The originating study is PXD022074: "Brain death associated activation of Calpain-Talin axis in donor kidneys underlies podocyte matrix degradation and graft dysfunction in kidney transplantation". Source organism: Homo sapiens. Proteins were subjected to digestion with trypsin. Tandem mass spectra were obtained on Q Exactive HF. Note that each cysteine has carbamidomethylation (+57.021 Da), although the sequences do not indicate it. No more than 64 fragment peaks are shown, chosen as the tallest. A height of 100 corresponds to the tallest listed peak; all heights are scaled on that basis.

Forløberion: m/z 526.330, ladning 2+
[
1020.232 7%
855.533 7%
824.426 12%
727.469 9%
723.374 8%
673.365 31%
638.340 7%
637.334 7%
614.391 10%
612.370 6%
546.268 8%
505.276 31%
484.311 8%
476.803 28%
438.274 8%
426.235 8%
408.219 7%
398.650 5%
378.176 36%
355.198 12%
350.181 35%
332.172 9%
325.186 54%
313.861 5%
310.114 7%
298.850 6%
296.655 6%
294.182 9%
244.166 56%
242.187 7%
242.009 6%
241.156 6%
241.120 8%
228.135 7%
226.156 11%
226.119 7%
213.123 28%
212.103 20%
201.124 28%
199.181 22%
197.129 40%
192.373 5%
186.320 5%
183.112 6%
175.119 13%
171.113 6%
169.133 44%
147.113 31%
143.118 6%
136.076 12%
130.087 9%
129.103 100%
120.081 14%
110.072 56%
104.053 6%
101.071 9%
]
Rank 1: [+26.0157]-VAQILKEPK
Reliability: leaning
Other contenders: n/a
Annotated peaks:
y1+: 147.113
y2+: 244.166
y5+: 614.391
y6+: 727.469
y7+: 855.533
b2+: 197.129
b3+: 325.186
b4+: 438.274
y1-H2O+: 129.103
y1-NH3+: 130.087
y2-H2O+: 226.156
y3-H2O+: 355.198
a2+: 169.133
internal-ILKE: 484.311
Imm-Q: 101.071